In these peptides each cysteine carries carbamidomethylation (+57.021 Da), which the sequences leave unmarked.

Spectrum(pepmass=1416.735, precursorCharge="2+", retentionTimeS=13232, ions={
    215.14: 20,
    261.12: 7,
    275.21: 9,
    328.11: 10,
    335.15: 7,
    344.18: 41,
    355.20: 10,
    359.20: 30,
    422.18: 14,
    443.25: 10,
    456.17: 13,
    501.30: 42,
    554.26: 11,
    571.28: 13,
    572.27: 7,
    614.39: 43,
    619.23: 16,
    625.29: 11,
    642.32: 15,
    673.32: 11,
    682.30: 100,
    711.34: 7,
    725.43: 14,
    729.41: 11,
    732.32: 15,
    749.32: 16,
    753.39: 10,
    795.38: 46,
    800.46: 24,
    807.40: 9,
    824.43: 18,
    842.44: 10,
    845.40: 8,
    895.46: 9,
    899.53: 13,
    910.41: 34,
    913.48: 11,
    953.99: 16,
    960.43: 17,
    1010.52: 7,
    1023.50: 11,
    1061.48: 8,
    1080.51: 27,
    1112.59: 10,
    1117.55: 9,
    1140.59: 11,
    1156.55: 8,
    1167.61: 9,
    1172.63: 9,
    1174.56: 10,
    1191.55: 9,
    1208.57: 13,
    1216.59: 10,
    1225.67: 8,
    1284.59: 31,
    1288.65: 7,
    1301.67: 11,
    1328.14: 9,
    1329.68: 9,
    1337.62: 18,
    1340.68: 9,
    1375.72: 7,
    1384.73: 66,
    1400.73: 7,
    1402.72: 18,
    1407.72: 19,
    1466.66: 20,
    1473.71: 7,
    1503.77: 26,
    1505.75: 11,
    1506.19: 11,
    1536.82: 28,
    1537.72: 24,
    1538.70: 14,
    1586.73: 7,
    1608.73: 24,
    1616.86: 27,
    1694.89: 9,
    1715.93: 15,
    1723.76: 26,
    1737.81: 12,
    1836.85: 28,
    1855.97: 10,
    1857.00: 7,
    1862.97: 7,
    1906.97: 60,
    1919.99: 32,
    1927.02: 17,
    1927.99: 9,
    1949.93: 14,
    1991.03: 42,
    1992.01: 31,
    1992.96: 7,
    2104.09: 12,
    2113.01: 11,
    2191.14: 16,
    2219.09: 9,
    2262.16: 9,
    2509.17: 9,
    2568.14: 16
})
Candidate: SGLQNAASIAGM[Oxidation]VLTTECIVADLPEKK - near certain
Modifications: oxidation on M12
Calculated monoisotopic mass: 2831.4409 Da
Share of listed intensity explained: 36%
Bond coverage: 18 of 26
Measured neutral mass: 2831.455 Da
Order not shown by the fragments: S1-A6, C18-I19, P24-E25
Annotation: {"y2": 275.21, "internal-PEK": 355.20, "y4": 501.30, "b6-NH3": 554.26, "b6": 571.28, "y5": 614.39, "b7-NH3": 625.29, "b7": 642.32, "b8-H2O": 711.34, "y6": 729.41, "y7": 800.46, "b9-H2O": 824.43, "b9": 842.44, "b10-H2O": 895.46, "y8": 899.53, "b10": 913.48, "b12": 1117.55, "y10": 1172.63, "b13": 1216.59, "y11": 1301.67, "b14": 1329.68, "y12-H2O": 1384.73, "y12": 1402.72, "precursor-H2O++": 1407.72, "y13": 1503.77, "y14": 1616.86, "y15": 1715.93, "y16": 1862.97, "y17": 1919.99, "y18-CH4SO": 1927.02, "y18": 1991.03, "y19": 2104.09, "y20": 2191.14, "b22": 2219.09, "y21": 2262.16}

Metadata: Sample conditions: organism: Synechococcus; treatment: cyanophage infection. The peptides result from digestion with trypsin. Spectra were acquired by HCD fragmentation; the instrument was Q Exactive.